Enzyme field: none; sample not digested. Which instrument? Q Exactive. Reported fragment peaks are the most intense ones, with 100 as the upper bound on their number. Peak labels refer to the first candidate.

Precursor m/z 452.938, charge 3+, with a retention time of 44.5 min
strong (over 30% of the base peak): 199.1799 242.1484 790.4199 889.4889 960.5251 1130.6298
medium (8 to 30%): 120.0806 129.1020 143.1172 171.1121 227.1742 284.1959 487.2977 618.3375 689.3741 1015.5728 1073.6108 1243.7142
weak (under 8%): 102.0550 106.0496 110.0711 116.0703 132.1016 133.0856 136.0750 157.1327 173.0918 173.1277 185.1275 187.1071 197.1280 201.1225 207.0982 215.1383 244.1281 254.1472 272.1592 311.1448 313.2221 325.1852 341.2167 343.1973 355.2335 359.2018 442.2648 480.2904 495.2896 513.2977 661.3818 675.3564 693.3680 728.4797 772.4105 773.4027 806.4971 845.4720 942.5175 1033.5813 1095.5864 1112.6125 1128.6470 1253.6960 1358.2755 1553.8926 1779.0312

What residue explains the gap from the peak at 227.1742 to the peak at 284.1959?
The peaks are 57.0217 apart, matching glycine (G) with residue mass 57.0215.

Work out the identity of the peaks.
- y1+ +P, 116.07
- y3+ +SR, 359.20
- y4+ +K, 487.30
- y5+ +M, 618.34
- y6+ +A, 689.37
- y7+ +T, 790.42
- y8+ +V, 889.49
- y9+ +A, 960.53
- y10+ +L, 1073.61
- y11+ +G, 1130.63
- y12+ +L, 1243.71
- b2+ +LL, 227.17
- b3+ +G, 284.20
- y7-H2O+, 772.41
- y9-H2O+, 942.52
- y11-H2O+, 1112.61
- a2+, 199.18
- internal LG-CO, 143.12
- internal LA-CO, 157.13
- internal LG, 171.11
- internal TA, 173.09
- internal VT-CO, 173.13
- internal LA, 185.13
- internal VT, 201.12
- internal GLA, 242.15
- internal AVT-H2O, 254.15
- internal AVT, 272.16
- internal GLAV, 341.22
- internal AVTA, 343.20
- internal LGLA, 355.23

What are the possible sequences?
* LLGLAVTAMKSRP: 0.99

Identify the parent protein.
HIG1 domain family member 2A, mitochondrial (HIGD2A, Q9BW72), residues 94 to 106.

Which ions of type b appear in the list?
b2 and b3.

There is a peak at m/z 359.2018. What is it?
m/z 359.2018 = y3+; the last 3 residues (SRP), charge 1+.

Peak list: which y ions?
y1, y3, y4, y5, y6, y7, y8, y9, y10, y11 and y12.